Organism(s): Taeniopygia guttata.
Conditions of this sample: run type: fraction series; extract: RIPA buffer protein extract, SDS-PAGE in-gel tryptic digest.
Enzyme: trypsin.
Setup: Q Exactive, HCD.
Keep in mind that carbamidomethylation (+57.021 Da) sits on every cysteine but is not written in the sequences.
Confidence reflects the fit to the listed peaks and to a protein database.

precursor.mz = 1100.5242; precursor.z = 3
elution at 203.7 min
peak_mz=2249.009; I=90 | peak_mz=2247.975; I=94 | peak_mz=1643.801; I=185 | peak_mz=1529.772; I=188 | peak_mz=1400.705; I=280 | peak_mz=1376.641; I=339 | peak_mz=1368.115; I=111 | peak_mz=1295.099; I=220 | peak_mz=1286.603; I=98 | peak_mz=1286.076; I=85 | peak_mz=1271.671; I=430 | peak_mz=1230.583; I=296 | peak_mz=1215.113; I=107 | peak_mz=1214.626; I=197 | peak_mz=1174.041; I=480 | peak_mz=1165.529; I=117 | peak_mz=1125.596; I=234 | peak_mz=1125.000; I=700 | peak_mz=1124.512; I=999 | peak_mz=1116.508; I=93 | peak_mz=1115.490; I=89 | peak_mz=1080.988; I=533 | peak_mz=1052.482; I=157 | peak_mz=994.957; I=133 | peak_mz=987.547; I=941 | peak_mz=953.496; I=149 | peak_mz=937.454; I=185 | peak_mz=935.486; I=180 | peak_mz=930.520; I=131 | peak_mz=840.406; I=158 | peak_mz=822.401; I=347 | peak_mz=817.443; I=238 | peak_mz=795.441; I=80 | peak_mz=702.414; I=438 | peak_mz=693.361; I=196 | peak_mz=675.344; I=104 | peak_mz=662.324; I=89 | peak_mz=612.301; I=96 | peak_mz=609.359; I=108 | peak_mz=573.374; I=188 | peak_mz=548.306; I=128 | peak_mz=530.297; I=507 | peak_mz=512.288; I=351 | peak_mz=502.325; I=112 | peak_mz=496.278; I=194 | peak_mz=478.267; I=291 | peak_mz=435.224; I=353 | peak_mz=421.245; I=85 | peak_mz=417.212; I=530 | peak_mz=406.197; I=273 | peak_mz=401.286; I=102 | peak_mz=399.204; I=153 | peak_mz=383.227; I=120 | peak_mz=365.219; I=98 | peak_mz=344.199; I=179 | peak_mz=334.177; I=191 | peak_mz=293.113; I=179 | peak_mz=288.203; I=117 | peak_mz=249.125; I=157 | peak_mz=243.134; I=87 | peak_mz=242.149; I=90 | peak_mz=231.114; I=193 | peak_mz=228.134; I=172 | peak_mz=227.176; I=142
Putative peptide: SVFTLYELVSGDDTENEEFHGLDEATLLR - high
Error: -0.3 ppm
Matched intensity: 75%
Cleavages seen: 23 of 28
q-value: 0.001
Protein's organism: Taeniopygia guttata
Measured neutral mass: 3298.551 Da
Order not fixed by the main ion series: S1-F3, T14-E15, F19-H20, L28-R29
Assigned peaks: y2 288.203, y3 401.286, y4 502.325, y5 573.374, y6 702.414, y7 817.443, y8 930.520, y9 987.547, y11 1271.671, y12 1400.705, y13 1529.772, y14 1643.801, y14(2+) 822.401, y16(2+) 937.454, y17(2+) 994.957, y18(2+) 1052.482, y19(2+) 1080.988, y20 2247.975, y20(2+) 1124.512, y21(2+) 1174.041, y22(2+) 1230.583, y23(2+) 1295.099, y24(2+) 1376.641, b3 334.177, b4 435.224, b5 548.306, b7 840.406, b8 953.496, y20-H2O(2+) 1115.490, y21-NH3(2+) 1165.529, y23-H2O(2+) 1286.076, y23-NH3(2+) 1286.603, y24-NH3(2+) 1368.115, b4-H2O 417.212, b5-H2O 530.297, b6-H2O 693.361, b8-H2O 935.486, internal LL 227.176, internal FT-H2O 231.114, internal EL 243.134, internal FT 249.125, internal YE 293.113, internal LYE 406.197